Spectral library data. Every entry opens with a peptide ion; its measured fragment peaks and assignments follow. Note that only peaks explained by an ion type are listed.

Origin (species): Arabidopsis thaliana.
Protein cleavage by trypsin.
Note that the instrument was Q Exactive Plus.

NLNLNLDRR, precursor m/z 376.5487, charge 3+
mz:112.0868 ab:112 = Imm-R-17
mz:166.1135 ab:361 = y2^2
mz:175.1195 ab:446 = y1
mz:200.1386 ab:1000 = a2
mz:210.1228 ab:71 = b2-18
mz:211.1062 ab:251 = b2-17
mz:228.1347 ab:290 = b2
mz:280.1682 ab:32 = y4^2
mz:313.2077 ab:73 = y2-18
mz:314.1932 ab:68 = y2-17
mz:331.2161 ab:378 = y2
mz:337.1901 ab:133 = y5^2
mz:342.1791 ab:62 = b3
mz:393.7348 ab:232 = y6^2
mz:428.2334 ab:67 = y3-18
mz:429.2186 ab:88 = y3-17
mz:442.2383 ab:133 = y7-17^2
mz:450.7559 ab:435 = y7^2
mz:507.2892 ab:96 = y8^2
mz:542.2961 ab:76 = y4-17
mz:656.3494 ab:118 = y5-17
mz:673.3785 ab:42 = y5
Probability correct: 99%

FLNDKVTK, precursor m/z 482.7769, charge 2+
mz:120.0803 ab:1000 = Imm-F
mz:129.1026 ab:274 = y1-18
mz:130.0864 ab:90 = y1-17
mz:147.1122 ab:149 = y1
mz:173.1274 ab:33 = internal-VT-28
mz:201.1224 ab:20 = internal-VT
mz:228.1356 ab:17 = internal-LN
mz:230.0752 ab:14 = internal-ND
mz:230.1486 ab:19 = y2-18
mz:233.1649 ab:627 = a2
mz:244.1280 ab:20 = internal-DK
mz:248.1611 ab:80 = y2
mz:261.1584 ab:129 = b2
mz:347.2306 ab:49 = y3
mz:352.7013 ab:17 = y6^2
mz:358.1735 ab:61 = b3-17
mz:375.1978 ab:14 = b3
mz:409.2441 ab:63 = y7^2
mz:457.2424 ab:139 = internal-NDKV
mz:475.3275 ab:55 = y4
mz:490.2218 ab:13 = b4
mz:590.3492 ab:67 = y5
mz:618.3273 ab:13 = b5
mz:686.3792 ab:34 = y6-18
mz:687.3682 ab:66 = y6-17
mz:699.3840 ab:14 = b6-18
mz:704.3950 ab:465 = y6
mz:717.3985 ab:33 = b6
mz:800.4540 ab:21 = y7-17
mz:817.4742 ab:122 = y7
Probability correct: 99%

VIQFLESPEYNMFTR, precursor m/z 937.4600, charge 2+
mz:101.0708 ab:496 = Imm-Q
mz:120.0801 ab:383 = Imm-F
mz:136.0753 ab:390 = Imm-Y
mz:175.1189 ab:360 = y1
mz:185.1642 ab:591 = a2
mz:213.1594 ab:403 = b2
mz:215.1397 ab:90 = internal-LE-28
mz:233.1647 ab:104 = internal-FL-28
mz:242.1497 ab:323 = internal-IQ
mz:243.1323 ab:137 = internal-LE
mz:248.1384 ab:218 = internal-QF-28
mz:261.1580 ab:179 = internal-FL
mz:276.1328 ab:294 = internal-QF
mz:341.2201 ab:971 = b3
mz:389.2148 ab:354 = internal-IQF
mz:423.2333 ab:103 = y3
mz:460.2896 ab:79 = a4
mz:488.2878 ab:275 = b4
mz:668.3176 ab:120 = y5
mz:822.3950 ab:89 = y13-18^2
mz:831.3715 ab:158 = y6
mz:1057.4718 ab:1000 = y8
mz:1144.5031 ab:903 = y9
mz:1255.5532 ab:97 = y10-18
mz:1273.5555 ab:821 = y10
mz:1386.6259 ab:406 = y11
mz:1533.6827 ab:351 = y12
Probability correct: 99%

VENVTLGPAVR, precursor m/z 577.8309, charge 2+
mz:102.0551 ab:50 = Imm-E
mz:169.0977 ab:55 = internal-PA
mz:175.1193 ab:190 = y1
mz:186.1241 ab:260 = internal-NV-28
mz:201.1223 ab:473 = a2
mz:214.1166 ab:95 = internal-NV
mz:215.1396 ab:54 = internal-TL
mz:226.0831 ab:53 = internal-EN-18
mz:229.1183 ab:474 = b2
mz:244.0917 ab:124 = internal-EN
mz:315.1674 ab:56 = a3
mz:343.1599 ab:532 = b3
mz:414.2374 ab:90 = a4
mz:425.2497 ab:31 = y4-17
mz:442.2270 ab:57 = b4
mz:442.2799 ab:144 = y4
mz:482.2741 ab:53 = y5-17
mz:499.2986 ab:653 = y5
mz:612.3753 ab:397 = y6
mz:713.4358 ab:1000 = y7
mz:812.5082 ab:175 = y8
mz:909.5282 ab:38 = y9-17
mz:926.5366 ab:404 = y9
mz:1055.5913 ab:37 = y10
Probability correct: 99%

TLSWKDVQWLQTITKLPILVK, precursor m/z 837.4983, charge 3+
mz:101.0710 ab:191 = Imm-Q
mz:129.1026 ab:444 = y1-18
mz:130.0864 ab:236 = y1-17
mz:147.1122 ab:466 = y1
mz:159.0919 ab:822 = Imm-W
mz:183.1496 ab:106 = internal-LP-28
mz:187.1425 ab:1000 = a2
mz:211.1432 ab:83 = internal-LP
mz:215.1371 ab:469 = b2
mz:230.1480 ab:94 = internal-TK
mz:242.1498 ab:69 = internal-LQ
mz:246.1234 ab:73 = internal-SW-28
mz:246.1817 ab:319 = y2
mz:274.1200 ab:90 = internal-SW
mz:284.1602 ab:58 = b3-18
mz:302.1733 ab:169 = b3
mz:324.2270 ab:123 = internal-LPI
mz:359.2627 ab:137 = y3
mz:470.2404 ab:82 = b4-18
mz:563.3757 ab:58 = y10^2
mz:569.3983 ab:416 = y5
mz:572.7889 ab:93 = b9^2
mz:627.4059 ab:58 = y11^2
mz:682.4880 ab:186 = y6
mz:734.8707 ab:76 = b12-18^2
mz:735.3850 ab:82 = b12-17^2
mz:810.5794 ab:149 = y7
mz:830.4434 ab:108 = b7
mz:831.4810 ab:61 = p-18^3
mz:911.6315 ab:411 = y8
mz:948.0688 ab:101 = y16^2
mz:958.5084 ab:332 = b8
mz:1012.1191 ab:89 = y17^2
mz:1024.7198 ab:178 = y9
mz:1076.6128 ab:59 = b18^2
mz:1125.7537 ab:280 = y10
mz:1144.5804 ab:213 = b9
mz:1148.6787 ab:131 = y19^2
mz:1236.7882 ab:78 = y11-17
mz:1253.8309 ab:190 = y11
mz:1257.6770 ab:119 = b10
Probability correct: 99%